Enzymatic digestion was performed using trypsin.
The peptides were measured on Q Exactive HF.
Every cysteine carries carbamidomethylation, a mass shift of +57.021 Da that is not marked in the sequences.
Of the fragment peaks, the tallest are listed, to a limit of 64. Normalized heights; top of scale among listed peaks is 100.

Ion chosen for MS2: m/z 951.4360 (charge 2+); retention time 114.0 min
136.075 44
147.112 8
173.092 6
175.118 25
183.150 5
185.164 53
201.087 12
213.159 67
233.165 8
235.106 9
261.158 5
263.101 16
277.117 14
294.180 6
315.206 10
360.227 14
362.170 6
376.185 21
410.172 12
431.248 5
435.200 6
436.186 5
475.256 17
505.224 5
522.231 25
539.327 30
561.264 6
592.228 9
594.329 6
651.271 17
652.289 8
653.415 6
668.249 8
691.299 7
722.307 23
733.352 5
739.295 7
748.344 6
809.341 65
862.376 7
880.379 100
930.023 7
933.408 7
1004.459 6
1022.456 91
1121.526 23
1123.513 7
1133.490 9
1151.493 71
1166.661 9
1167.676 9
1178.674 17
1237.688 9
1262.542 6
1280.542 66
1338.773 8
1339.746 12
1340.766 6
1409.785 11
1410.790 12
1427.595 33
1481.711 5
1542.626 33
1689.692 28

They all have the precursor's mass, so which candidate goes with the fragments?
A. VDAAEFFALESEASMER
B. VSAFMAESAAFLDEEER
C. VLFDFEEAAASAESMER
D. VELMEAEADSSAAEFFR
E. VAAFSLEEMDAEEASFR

It is C, VLFDFEEAAASAESMER. Series b and y, matched ions: 5 for A, 1 for B, 16 for C, 1 for D and 1 for E.

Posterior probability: 99%
Fragment annotation:
  173.092 internal EA-28
  175.118 y1
  185.164 a2
  201.087 internal EA
  213.159 b2
  233.165 internal LF-28
  235.106 internal FD-28
  261.158 internal LF
  263.101 internal FD
  277.117 internal FE
  360.227 b3
  376.185 internal LFD
  410.172 internal FDF
  435.200 y3
  475.256 b4
  522.231 y4
  651.271 y5
  722.307 y6
  733.352 b6-18
  809.341 y7
  862.376 y8-18
  880.379 y8
  933.408 y9-18
  1004.459 b9-18
  1022.456 y10
  1133.490 y11-18
  1151.493 y11
  1262.542 y12-18
  1280.542 y12
  1427.595 y13
  1542.626 y14
  1689.692 y15